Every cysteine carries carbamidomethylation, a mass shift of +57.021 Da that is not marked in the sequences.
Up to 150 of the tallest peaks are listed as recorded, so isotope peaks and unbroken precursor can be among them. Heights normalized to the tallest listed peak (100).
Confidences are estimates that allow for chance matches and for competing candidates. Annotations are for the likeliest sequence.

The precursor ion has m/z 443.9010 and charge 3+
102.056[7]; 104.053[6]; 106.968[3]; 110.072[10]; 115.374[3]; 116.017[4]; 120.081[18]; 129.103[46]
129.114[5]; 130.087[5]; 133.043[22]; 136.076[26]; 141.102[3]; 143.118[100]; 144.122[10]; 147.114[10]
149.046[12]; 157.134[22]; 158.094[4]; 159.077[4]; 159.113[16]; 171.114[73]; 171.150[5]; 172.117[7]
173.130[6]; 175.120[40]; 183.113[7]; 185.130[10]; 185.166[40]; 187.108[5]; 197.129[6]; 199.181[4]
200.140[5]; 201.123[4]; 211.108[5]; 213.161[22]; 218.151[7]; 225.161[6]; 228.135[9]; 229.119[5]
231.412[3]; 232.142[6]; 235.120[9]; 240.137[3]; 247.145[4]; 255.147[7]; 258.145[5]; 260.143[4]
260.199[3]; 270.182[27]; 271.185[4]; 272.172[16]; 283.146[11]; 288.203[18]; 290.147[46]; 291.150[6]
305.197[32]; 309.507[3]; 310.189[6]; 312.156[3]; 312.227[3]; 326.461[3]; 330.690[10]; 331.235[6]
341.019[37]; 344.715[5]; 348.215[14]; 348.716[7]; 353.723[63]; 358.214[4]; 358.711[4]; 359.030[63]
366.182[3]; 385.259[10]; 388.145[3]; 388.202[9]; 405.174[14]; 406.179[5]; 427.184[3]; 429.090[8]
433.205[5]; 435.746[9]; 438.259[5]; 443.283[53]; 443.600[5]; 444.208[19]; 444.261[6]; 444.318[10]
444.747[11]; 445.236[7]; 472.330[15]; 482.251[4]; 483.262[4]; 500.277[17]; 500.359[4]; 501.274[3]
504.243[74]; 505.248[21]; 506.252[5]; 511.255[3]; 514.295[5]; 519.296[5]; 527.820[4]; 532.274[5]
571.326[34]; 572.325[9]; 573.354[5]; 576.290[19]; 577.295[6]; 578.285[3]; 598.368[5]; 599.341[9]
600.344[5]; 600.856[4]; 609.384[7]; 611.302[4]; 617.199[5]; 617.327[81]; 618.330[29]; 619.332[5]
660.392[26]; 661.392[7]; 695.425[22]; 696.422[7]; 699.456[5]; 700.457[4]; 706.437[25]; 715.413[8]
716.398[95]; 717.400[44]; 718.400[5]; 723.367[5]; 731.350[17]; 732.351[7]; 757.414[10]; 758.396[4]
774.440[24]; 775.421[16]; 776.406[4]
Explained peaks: 175.120 y1 +R, 272.172 y2 +P, 385.259 y3 +L, 514.295 y4 +E, 571.326 y5 +G, 731.350 y6 +C, 366.182 y6^2, 258.145 b2 +KE, 500.277 b4 +EL, 599.341 b5 +V, 578.285 b10^2, 158.094 y1-NH3, 255.147 y2-NH3, 240.137 b2-H2O, 102.056 imm E, 129.114 imm R, 133.043 imm C(cam), 572.325 y5 M+1, 600.344 b5 M+1, 732.351 y6 M+1
Best match: KEELVCGELPR
Confidence in the match: 90%
Close rivals: none close
Mods: only the fixed ones
Theoretical neutral mass: 1328.6758 Da
Precursor mass error: +4.0 ppm
Bond coverage: 8 of 10
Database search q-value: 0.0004
Protein: Xin actin-binding repeat-containing protein 1 (Xirp1, O70373)
Location: 823-833
Protein's organism: Mus musculus
Observed mass: 1328.681 Da

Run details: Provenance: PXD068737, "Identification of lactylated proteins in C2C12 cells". Sample organism: Mus musculus. Sample details: strain: C2C12; material: cells; treatment: lactate; dose: 50 mM; extract: anti-lactyl-lysine immunoprecipitation. Enzymatic digestion was performed using trypsin. Data were collected with HCD fragmentation on Orbitrap Exploris 480.